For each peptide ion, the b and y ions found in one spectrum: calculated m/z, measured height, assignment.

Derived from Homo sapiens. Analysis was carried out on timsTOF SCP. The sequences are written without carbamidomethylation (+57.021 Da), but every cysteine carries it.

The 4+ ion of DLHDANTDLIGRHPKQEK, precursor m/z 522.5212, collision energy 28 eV
276.155	35	y2+
315.184	47	y5++
366.177	39	b3+
384.170	43	b7++
404.214	33	y3+
441.683	29	b8++
461.764	30	y7++
481.204	32	b4+
490.275	67	y8++
532.309	43	y4+
546.817	100	y9++
552.241	68	b5+
603.359	90	y10++
629.362	57	y5+
660.873	56	y11++
661.328	26	b12++
666.284	59	b6+
711.397	20	y12++
729.858	37	b13++
766.421	27	y6+
767.332	32	b7+
768.418	23	y13++
803.937	35	y14++
861.450	32	y15++
882.359	47	b8+
979.543	27	y8+
995.443	18	b9+
1092.627	15	y9+

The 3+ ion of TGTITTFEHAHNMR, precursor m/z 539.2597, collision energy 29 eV
260.124	62	b3+
383.182	72	y6++
420.202	52	y3+
447.704	89	y7++
474.256	43	b5+
521.238	80	y8++
530.259	68	b10++
557.261	78	y4+
571.762	47	y9++
622.285	100	y10++
628.298	63	y5+
678.828	56	y11++
721.330	36	b13++
729.351	24	y12++
757.862	71	y13++
765.357	52	y6+
851.415	25	b8+
894.400	30	y7+
1041.468	24	y8+
1514.717	6	y13+

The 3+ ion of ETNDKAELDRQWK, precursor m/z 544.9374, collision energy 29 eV
460.167	57	b4+
461.251	44	y3+
487.756	89	y7++
523.275	100	y8++
587.322	68	y9++
617.352	32	y4+
845.463	47	y6+
974.505	33	y7+

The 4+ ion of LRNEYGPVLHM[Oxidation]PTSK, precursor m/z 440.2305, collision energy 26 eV
432.245	56	y4+
464.750	48	y8++
513.276	100	y9++
513.278	37	b4+
541.787	79	y10++
579.281	46	y5+
676.341	39	b5+
716.340	29	y6+
733.363	30	b6+

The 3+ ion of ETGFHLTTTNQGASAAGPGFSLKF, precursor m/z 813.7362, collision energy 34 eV
294.181	26	y2+
407.265	28	y3+
426.734	31	y8++
435.187	22	b4+
462.253	42	y9++
494.297	35	y4+
497.771	48	y10++
541.287	57	y11++
551.762	61	b10++
576.806	41	y12++
615.791	58	b11++
641.366	28	y5+
644.302	41	b12++
669.346	32	y14++
679.820	100	b13++
685.330	23	b6+
698.387	28	y6+
723.336	45	b14++
726.367	46	y15++
758.855	24	b15++
786.378	28	b7+
794.374	40	b16++
795.440	60	y7+
822.884	29	b17++
852.461	59	y8+
887.426	36	b8+
899.921	25	b19++
923.499	67	y9+
988.473	17	b9+
994.536	15	y10+
1016.972	55	b21++
1073.514	24	b22++
1081.568	26	y11+
1102.516	37	b10+
1152.605	9	y12+
1209.626	18	y13+
1230.575	9	b11+

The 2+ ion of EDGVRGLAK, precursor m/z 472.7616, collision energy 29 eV
331.234	89	y3+
388.255	82	y4+
401.167	77	b4+
544.357	38	y5+
557.268	76	b5+
643.425	55	y6+
700.446	51	y7+
727.373	83	b7+
798.410	100	b8+
815.473	65	y8+

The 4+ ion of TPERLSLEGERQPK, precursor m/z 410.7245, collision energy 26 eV
399.229	79	b7++
484.251	70	b4+
528.325	61	y4+
657.368	100	y5+
684.367	23	b6+
714.389	60	y6+
843.432	43	y7+
1043.548	27	y9+